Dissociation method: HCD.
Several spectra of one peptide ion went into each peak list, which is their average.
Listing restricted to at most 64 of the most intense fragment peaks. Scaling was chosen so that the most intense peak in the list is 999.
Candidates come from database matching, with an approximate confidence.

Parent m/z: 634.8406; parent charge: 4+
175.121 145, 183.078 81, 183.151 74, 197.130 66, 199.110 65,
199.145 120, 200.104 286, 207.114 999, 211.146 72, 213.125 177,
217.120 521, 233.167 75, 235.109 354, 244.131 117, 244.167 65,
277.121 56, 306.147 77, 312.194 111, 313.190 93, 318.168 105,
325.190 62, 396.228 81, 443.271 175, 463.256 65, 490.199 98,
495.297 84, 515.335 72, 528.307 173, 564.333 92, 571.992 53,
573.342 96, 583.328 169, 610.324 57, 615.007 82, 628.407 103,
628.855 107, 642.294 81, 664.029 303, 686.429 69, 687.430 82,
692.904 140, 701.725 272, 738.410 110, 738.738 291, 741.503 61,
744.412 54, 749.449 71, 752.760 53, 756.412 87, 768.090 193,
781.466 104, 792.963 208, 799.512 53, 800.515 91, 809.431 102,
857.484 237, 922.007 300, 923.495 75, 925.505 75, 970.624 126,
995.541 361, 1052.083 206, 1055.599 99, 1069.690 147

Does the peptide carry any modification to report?
None.

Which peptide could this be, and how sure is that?
#1 SFAQLFEESLKEIETRPGSIVR (confidence 99%)

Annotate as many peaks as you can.
207.114	a2
995.541	y17^2
235.109	b2
664.029	y17^3
922.007	y16^2
200.104	internal AQ
701.725	y18^3
857.484	y15^2
792.963	y14^2
1052.083	y18^2
768.090	y20^3
443.271	y8^2
175.121	y1
692.904	y12^2
628.855	y11^2
313.190	internal AQL
564.333	y10^2
615.007	y16^3
306.147	b3
749.449	y13^2
277.121	internal FE
744.412	y19^3
571.992	y15^3

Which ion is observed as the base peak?
m/z 207.114 is labelled a2, which refers to the first 2 residues (SF), charge 1+, minus CO.

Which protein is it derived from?
Small ribosomal subunit protein bS1 (rpsA, P0AG67), residues 4 to 25.